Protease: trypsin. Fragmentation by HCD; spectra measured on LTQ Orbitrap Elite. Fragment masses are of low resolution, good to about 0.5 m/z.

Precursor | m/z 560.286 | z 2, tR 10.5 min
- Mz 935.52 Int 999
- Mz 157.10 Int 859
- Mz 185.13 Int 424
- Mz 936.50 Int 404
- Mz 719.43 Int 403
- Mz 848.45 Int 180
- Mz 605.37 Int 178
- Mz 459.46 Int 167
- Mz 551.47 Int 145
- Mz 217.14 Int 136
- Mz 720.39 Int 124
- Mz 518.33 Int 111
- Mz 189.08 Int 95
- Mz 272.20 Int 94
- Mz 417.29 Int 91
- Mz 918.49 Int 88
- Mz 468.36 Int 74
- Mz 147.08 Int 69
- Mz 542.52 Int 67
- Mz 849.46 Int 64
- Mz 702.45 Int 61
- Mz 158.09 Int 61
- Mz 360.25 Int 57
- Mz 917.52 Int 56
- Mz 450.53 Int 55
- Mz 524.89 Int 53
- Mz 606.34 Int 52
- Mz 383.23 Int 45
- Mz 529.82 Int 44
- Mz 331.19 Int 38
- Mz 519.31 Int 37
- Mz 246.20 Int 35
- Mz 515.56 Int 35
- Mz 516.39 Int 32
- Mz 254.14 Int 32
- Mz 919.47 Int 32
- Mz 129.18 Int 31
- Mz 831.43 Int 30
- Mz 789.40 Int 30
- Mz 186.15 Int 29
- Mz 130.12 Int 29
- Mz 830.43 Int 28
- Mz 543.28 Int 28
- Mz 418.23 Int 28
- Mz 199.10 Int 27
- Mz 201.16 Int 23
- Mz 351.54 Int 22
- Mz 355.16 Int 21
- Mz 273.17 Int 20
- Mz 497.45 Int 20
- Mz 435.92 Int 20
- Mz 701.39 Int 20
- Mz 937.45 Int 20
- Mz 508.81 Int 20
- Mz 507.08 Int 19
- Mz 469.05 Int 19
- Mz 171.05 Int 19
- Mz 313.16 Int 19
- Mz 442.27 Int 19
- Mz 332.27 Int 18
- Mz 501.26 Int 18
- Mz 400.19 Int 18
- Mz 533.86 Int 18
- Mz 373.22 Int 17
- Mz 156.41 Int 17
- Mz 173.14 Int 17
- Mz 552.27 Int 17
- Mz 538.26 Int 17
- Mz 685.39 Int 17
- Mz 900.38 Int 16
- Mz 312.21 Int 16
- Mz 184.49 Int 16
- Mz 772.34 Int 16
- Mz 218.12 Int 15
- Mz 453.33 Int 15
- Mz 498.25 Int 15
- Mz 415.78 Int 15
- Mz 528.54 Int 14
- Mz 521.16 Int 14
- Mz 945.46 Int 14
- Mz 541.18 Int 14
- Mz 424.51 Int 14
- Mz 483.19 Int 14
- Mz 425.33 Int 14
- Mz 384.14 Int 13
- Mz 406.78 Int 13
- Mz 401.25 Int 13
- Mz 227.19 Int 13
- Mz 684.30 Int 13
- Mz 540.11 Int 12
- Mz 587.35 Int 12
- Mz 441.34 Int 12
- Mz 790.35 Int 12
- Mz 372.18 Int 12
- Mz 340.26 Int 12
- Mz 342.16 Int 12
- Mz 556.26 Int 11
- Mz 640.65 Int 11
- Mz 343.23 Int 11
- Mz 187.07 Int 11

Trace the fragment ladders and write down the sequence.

The precursor at m/z 560.286, charge 2+, has a neutral mass of 1118.557 Da.

y ions: C-terminus first, starting mass water plus a proton (19.018):
y1 147.08: +128.06 = K/Q
y2 246.20: +99.12 = V
y3 360.25: +114.05 = N
y4 417.29: +57.04 = G
y5 518.33: +101.04 = T
y6 605.37: +87.04 = S
y7 719.43: +114.06 = N
y8 848.45: +129.02 = E
y9 935.52: +87.07 = S
Whole peptide (MH+) minus the last y ion: 184.04 = maybe A + L/I, or P + S; order not shown

We read the b series from the N-terminus, starting from a proton (1.007):
b2 185.13: +184.12 = maybe A + L/I, or P + S; order not shown
b3 272.20: +87.07 = S

What the steps support is {184.12}SENSTGNV(K/Q); they leave the rest open.

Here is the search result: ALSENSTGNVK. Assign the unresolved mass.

184.12 = AL (calculated 184.121)
The peptide's calculated mass is 1118.557 Da.

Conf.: confident
Peak identities:
* 935.52 = y9
* 157.10 = a2
* 185.13 = b2
* 936.50 = y9 isotope
* 719.43 = y7
* 848.45 = y8
* 605.37 = y6
* 459.46 = y9-H2O++
* 551.47 = precursor-H2O++
* 720.39 = y7 isotope
* 518.33 = y5
* 272.20 = b3
* 417.29 = y4
* 918.49 = y9-NH3
* 468.36 = y9++
* 147.08 = y1
* 849.46 = y8 isotope
* 702.45 = y7-NH3
* 360.25 = y3
* 917.52 = y9-H2O
* 524.89 = y10++
* 606.34 = y6 isotope
* 383.23 = b4-H2O
* 519.31 = y5 isotope
* 246.20 = y2
* 254.14 = b3-H2O
* 919.47 = y9-NH3 isotope
* 129.18 = y1-H2O
* 831.43 = y8-NH3
* 830.43 = y8-H2O
* 418.23 = y4 isotope
* 701.39 = y7-H2O
* 384.14 = b4-H2O isotope